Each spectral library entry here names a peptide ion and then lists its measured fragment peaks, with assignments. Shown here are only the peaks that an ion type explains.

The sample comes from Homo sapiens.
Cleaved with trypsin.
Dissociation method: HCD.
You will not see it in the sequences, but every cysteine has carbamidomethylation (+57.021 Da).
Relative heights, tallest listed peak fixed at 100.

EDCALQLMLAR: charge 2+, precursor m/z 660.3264
133.043,34 "C(cam) immonium"
175.119,30 "y1"
204.081,9 "int CA-CO"
227.066,18 "b2-H2O"
232.075,12 "int CA"
242.149,7 "int LQ"
245.076,9 "b2"
246.156,22 "y2"
345.158,10 "int CAL"
347.101,8 "int DCA"
359.240,28 "y3"
387.097,58 "b3-H2O"
405.107,17 "b3"
458.134,34 "b4-H2O"
476.140,9 "b4"
490.282,43 "y4"
571.217,10 "b5-H2O"
603.365,62 "y5"
714.398,15 "y6-NH3"
731.424,100 "y6"
844.508,70 "y7"
915.543,35 "y8"
1075.578,14 "y9"
Estimated probability: 0.99

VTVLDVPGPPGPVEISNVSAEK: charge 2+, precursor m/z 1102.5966
155.081,12 "int PG"
173.128,8 "a2"
183.112,11 "b2-H2O"
201.123,21 "b2"
252.134,7 "int PGP"
282.180,45 "b3-H2O"
300.191,15 "b3"
328.186,42 "int VLD"
406.207,10 "int PGPPG"
413.274,7 "b4"
427.253,8 "int VLDV"
429.233,27 "int TVLD"
434.222,15 "y4"
510.290,34 "b5-H2O"
528.301,42 "b5"
609.359,10 "b6-H2O"
663.845,7 "y13^2+"
712.372,75 "y14^2+"
734.365,15 "y7"
740.883,8 "y15^2+"
789.410,28 "y16^2+"
847.448,11 "y8"
976.491,9 "y9"
1172.611,15 "y11"
1229.632,14 "y12"
1326.685,32 "y13"
1423.738,49 "y14"
1480.759,18 "y15"
1560.797,8 "y16-NH3"
1577.811,100 "y16"
Estimated probability: 0.99

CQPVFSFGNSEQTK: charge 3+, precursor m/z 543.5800
120.081,100 "F immonium"
129.102,20 "y1-H2O"
130.087,14 "y1-NH3"
147.113,23 "y1"
248.161,19 "y2"
289.096,21 "b2"
485.218,14 "b4"
592.295,15 "y5"
701.306,9 "b6-H2O"
706.339,9 "y6"
746.331,9 "y7-NH3"
763.359,26 "y7"
Estimated probability: 0.90